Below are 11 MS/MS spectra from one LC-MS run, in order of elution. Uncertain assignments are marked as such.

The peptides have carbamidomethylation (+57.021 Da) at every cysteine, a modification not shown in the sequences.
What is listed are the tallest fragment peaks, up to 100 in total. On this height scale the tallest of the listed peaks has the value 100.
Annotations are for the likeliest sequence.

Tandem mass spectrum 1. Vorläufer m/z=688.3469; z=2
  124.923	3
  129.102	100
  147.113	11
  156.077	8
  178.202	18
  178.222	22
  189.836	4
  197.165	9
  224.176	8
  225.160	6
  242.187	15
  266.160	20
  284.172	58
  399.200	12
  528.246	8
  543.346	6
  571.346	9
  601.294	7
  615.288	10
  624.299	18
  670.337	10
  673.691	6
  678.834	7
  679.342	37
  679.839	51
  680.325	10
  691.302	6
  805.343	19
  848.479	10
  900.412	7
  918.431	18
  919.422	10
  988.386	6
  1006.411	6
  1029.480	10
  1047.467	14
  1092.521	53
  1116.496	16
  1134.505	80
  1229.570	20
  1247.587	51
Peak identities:
y1: 147.11
y2: 284.17
y3: 399.20
y4: 528.25
y5: 691.30
y6: 805.34
y7: 918.43
y8: 1047.47
y9: 1134.51
y10: 1247.59
y10^2: 624.30
b2: 242.19
b5: 571.35
b9: 1092.52
b10: 1229.57
b10^2: 615.29
y1-H2O: 129.10
y2-H2O: 266.16
y7-H2O: 900.41
y8-H2O: 1029.48
y9-H2O: 1116.50
b2-H2O: 224.18
b2-NH3: 225.16
a5: 543.35
precursor-H2O^2: 679.34
precursor-NH3^2: 679.84
Sequences that fit:
#1 KLSEINYEDHK, 0.99

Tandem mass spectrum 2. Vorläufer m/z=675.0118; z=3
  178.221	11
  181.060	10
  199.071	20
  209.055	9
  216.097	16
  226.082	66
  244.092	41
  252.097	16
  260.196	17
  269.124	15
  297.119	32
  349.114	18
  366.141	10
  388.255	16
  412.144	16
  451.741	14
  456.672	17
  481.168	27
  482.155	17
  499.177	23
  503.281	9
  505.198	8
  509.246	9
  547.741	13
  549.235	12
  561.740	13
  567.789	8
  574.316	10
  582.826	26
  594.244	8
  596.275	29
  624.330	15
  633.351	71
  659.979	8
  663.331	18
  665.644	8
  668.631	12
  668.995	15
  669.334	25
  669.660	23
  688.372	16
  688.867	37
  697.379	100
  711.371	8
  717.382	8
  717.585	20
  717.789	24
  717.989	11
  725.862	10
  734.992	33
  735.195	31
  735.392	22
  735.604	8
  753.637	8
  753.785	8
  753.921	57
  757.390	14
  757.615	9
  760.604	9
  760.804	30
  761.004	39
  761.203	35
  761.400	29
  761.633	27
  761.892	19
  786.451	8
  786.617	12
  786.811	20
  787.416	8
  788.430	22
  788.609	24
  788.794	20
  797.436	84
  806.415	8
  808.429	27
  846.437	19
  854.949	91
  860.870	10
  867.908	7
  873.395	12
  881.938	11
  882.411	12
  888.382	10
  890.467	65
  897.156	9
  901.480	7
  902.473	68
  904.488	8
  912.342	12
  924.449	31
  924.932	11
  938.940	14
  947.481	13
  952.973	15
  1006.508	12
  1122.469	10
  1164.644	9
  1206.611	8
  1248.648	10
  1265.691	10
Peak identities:
y2: 260.20
y3: 388.26
y4: 503.28
y5: 574.32
y6: 711.37
y7: 808.43
y10: 1164.64
y10^2: 582.83
y11: 1265.69
y11^2: 633.35
y12^2: 697.38
y13^2: 753.92
y14^2: 797.44
y15^2: 854.95
y16^2: 890.47
y17^2: 947.48
b2: 244.09
b16^2: 882.41
y12-H2O^2: 688.37
y12-NH3^2: 688.87
y14-H2O^2: 788.43
y15-NH3^2: 846.44
b2-H2O: 226.08
b3-H2O: 297.12
b4-H2O: 412.14
b5-H2O: 499.18
a2: 216.10
precursor-NH3^3: 669.33
Sequences that fit:
#1 ENADSLQTSLRPHADQLK, 0.99

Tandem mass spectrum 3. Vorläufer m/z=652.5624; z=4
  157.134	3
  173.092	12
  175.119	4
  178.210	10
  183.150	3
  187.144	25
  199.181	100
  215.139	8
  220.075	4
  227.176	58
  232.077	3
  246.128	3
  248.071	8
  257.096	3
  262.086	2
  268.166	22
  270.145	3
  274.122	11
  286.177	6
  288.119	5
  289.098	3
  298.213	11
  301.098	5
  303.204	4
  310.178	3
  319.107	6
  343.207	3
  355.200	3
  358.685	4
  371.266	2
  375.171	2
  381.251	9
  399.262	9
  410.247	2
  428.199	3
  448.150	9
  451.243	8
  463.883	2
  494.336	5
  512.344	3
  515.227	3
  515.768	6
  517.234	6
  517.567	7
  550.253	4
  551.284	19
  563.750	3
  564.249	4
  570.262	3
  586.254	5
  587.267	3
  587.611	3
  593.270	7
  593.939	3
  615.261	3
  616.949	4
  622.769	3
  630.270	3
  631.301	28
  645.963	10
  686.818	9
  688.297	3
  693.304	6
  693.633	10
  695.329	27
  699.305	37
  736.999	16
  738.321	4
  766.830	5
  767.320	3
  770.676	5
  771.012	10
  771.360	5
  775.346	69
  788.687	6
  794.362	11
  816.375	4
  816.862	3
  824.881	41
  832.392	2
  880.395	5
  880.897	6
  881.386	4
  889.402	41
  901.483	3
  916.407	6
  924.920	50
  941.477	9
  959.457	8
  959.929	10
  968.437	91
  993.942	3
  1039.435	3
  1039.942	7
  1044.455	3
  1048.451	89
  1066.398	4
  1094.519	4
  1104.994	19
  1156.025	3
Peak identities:
y1: 175.12
y5^2: 358.69
y7: 901.48
y7^2: 451.24
y8^2: 515.77
y9^2: 551.28
y10^2: 631.30
y11^2: 695.33
y12^2: 775.35
y12^3: 517.23
y13^2: 824.88
y13^3: 550.25
y14^2: 889.40
y14^3: 593.27
y15^2: 924.92
y15^3: 616.95
y16^2: 968.44
y16^3: 645.96
y17^2: 1048.45
y17^3: 699.31
y18^2: 1104.99
y18^3: 737.00
y19^3: 770.68
y20^3: 794.36
b2: 227.18
b3: 298.21
b4: 399.26
b5: 512.34
y11-NH3^2: 686.82
y12-NH3^2: 766.83
y14-H2O^2: 880.40
y15-NH3^2: 916.41
y16-NH3^2: 959.93
y17-NH3^2: 1039.94
b4-H2O: 381.25
b5-H2O: 494.34
b9-H2O: 941.48
a2: 199.18
a4: 371.27
internal AT: 173.09
internal TL-CO: 187.14
internal TL: 215.14
internal CS-CO: 220.08
internal CA: 232.08
internal LC-CO: 246.13
internal CS: 248.07
internal LAT-H2O: 268.17
internal LC: 274.12
internal LAT: 286.18
internal SAE: 288.12
internal CQ: 289.10
internal CSA-H2O: 301.10
internal CSA: 319.11
internal TLC: 375.17
internal CSAE: 448.15
y12^3 iso1: 517.57
y19^3 iso1: 771.01
y14-H2O^2 iso1: 880.90
Sequences that fit:
#1 LLATLCSAEVCQCAEGKCPRQR, 0.99

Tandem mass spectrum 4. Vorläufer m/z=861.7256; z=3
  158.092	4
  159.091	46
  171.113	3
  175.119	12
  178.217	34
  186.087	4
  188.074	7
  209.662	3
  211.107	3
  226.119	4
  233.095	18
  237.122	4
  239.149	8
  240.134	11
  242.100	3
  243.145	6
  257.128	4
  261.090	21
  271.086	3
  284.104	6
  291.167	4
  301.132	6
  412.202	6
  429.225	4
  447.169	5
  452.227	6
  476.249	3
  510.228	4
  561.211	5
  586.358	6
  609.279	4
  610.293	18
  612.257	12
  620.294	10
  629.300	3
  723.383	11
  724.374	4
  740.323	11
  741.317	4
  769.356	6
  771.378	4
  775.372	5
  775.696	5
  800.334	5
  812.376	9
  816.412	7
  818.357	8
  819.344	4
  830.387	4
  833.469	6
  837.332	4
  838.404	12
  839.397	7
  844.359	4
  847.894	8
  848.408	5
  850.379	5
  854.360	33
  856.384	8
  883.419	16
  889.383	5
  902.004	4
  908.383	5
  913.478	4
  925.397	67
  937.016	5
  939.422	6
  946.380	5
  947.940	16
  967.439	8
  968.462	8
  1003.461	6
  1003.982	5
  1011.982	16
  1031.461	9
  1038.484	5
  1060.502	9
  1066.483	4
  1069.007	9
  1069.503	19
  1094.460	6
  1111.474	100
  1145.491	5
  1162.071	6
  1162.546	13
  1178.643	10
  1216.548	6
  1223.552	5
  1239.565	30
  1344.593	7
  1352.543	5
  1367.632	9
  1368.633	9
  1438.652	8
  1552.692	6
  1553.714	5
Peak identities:
y1: 175.12
y3: 452.23
y4: 612.26
y5: 740.32
y6: 854.36
y7: 925.40
y8: 1111.47
y9: 1239.57
y9^2: 620.29
y10: 1367.63
y11: 1438.65
y12: 1552.69
y13^2: 812.38
y14^2: 847.89
y15^2: 883.42
y16^2: 947.94
y17^2: 1011.98
y18^2: 1069.01
b2: 261.09
b3: 447.17
b4: 561.21
b6: 818.36
b7: 889.38
b9: 1031.46
b10: 1145.49
b11: 1216.55
b12: 1344.59
b18^2: 1066.48
y1-NH3: 158.09
y6-NH3: 837.33
y7-NH3: 908.38
y8-NH3: 1094.46
y14-NH3^2: 839.40
y16-NH3^2: 939.42
y17-NH3^2: 1003.46
y18-NH3^2: 1060.50
b6-H2O: 800.33
a2: 233.10
internal AN: 186.09
internal NK: 243.15
internal WN: 301.13
internal WNK: 429.23
W immonium: 159.09
y18^2 iso1: 1069.50
y10 iso1: 1368.63
Sequences that fit:
#1 MEWNKEAAANAQKWANQCNYR, 0.99

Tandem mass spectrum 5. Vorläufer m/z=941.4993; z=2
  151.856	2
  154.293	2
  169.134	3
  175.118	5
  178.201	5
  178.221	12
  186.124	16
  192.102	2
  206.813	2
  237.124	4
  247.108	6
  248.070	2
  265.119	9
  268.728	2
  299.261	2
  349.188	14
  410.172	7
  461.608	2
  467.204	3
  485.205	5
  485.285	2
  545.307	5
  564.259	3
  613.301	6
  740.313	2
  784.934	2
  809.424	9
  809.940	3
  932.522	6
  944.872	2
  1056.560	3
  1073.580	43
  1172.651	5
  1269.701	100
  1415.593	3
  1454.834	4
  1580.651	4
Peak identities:
y1: 175.12
y10: 1073.58
y11: 1172.65
y12: 1269.70
y14: 1454.83
b2: 265.12
b4: 485.21
b5: 613.30
b7: 809.42
y10-NH3: 1056.56
b2-H2O: 247.11
b3-H2O: 410.17
a2: 237.12
internal GK: 186.12
internal YGK: 349.19
Sequences that fit:
#1 YTYGKPVPGLATVSLCR, 0.90

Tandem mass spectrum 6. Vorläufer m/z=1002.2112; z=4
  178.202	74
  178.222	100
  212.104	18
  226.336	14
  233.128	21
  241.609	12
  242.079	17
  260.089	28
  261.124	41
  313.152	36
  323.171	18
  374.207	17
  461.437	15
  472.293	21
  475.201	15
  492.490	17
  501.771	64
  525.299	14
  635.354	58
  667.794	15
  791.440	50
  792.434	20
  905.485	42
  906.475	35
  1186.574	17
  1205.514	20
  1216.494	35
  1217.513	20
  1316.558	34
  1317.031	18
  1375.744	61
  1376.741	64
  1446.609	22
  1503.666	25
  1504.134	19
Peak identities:
y4: 472.29
y5: 635.35
y7: 791.44
y8: 905.49
y9^2: 501.77
y12: 1375.74
b3: 260.09
b3-H2O: 242.08
internal PYI: 374.21
internal TCNV: 475.20
y12 iso1: 1376.74
Sequences that fit:
#1 GDSVCTESGWHPLPSCEEKTCNVPYIPNGVYSPLR, 0.60

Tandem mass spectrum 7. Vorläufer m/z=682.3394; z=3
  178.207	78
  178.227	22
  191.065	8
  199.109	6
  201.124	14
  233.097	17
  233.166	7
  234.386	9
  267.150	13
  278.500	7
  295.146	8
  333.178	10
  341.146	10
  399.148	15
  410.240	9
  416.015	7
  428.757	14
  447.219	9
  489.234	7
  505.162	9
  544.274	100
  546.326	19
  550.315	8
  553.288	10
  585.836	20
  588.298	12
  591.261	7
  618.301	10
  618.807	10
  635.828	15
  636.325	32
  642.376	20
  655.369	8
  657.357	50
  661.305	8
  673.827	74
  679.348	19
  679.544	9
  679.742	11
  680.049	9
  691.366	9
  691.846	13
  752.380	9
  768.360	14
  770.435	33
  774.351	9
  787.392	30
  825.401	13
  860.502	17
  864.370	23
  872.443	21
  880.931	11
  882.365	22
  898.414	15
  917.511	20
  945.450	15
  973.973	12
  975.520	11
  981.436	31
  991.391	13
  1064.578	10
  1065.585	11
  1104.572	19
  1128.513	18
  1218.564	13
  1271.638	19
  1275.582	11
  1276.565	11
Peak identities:
y3: 333.18
y4: 447.22
y5: 544.27
y6: 657.36
y7: 770.44
y8: 917.51
y9: 1064.58
b8: 882.37
b9: 981.44
b10: 1128.51
b11: 1275.58
internal PNE: 341.15
y9 iso1: 1065.59
Sequences that fit:
#1 MDYKGDATVFFILPNEGK, 0.90

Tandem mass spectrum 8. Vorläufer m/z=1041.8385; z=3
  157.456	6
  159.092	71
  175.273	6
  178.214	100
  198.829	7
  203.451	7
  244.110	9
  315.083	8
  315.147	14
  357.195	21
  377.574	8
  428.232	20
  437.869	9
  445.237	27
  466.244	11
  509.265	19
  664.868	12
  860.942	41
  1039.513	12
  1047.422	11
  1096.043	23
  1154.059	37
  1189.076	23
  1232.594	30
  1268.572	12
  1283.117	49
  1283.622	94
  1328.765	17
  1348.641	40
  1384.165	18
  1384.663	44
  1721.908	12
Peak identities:
y8^2: 445.24
y10^2: 509.27
y13: 1328.77
y13^2: 664.87
y17^2: 860.94
y20^2: 1039.51
y21^2: 1096.04
y23^2: 1189.08
y24^2: 1232.59
y25^2: 1283.12
y26^2: 1348.64
y27^2: 1384.17
b3: 357.20
b4: 428.23
internal GW: 244.11
internal GWA: 315.15
W immonium: 159.09
y25^2 iso1: 1283.62
y27^2 iso1: 1384.66
Sequences that fit:
#1 LGWAMTSADLNQDGYGDLVVGAPGYSRPGR, 0.90

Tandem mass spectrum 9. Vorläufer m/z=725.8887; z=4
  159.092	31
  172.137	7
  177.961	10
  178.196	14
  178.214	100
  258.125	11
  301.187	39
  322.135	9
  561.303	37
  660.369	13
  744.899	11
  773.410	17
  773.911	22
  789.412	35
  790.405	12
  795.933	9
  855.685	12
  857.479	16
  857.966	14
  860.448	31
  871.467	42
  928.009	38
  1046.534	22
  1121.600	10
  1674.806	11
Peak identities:
y5: 561.30
y6: 660.37
y7: 789.41
y8: 860.45
y9: 1046.53
b13^2: 744.90
b14^2: 773.41
b16^2: 871.47
b17^2: 928.01
internal WA: 258.13
W immonium: 159.09
b14^2 iso1: 773.91
Sequences that fit:
#1 KERGPEEEHLGILGPVIWAEVGDTIR, 0.90

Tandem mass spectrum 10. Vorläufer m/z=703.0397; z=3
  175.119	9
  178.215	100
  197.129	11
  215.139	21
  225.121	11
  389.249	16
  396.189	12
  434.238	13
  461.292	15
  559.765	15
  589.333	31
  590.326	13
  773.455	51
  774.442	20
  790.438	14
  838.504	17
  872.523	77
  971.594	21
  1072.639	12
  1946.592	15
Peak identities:
y1: 175.12
y3: 389.25
y5: 589.33
y7: 773.46
y8: 872.52
y9: 971.59
y10: 1072.64
b2-H2O: 225.12
b5-H2O: 396.19
a2: 215.14
Sequences that fit:
#1 ELGGGFGSTQTTVVALEALTR, 0.90

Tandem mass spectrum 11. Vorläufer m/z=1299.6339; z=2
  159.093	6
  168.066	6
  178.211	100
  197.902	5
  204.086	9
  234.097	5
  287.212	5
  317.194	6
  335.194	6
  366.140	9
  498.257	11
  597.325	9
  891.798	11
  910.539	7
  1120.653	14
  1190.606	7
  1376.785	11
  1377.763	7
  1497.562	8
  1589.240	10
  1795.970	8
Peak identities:
y4: 498.26
y5: 597.33
y8: 910.54
y10: 1120.65
y13: 1376.79
W immonium: 159.09
Sequences that fit:
#1 FMWEYSTNYGQAPLSLLVSYTK, 0.60

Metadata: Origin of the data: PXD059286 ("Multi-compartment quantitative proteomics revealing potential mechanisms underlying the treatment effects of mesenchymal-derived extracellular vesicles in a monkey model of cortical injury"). Sample from Macaca mulatta. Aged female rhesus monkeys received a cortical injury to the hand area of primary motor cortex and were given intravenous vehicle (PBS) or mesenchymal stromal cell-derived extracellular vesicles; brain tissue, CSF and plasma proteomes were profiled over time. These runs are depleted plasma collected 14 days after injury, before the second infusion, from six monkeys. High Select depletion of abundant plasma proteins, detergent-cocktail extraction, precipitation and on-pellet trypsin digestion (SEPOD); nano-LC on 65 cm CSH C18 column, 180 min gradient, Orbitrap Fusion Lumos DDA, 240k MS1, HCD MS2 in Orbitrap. Enzyme used for proteolysis: trypsin. Run on Orbitrap Fusion Lumos, fragmented with HCD.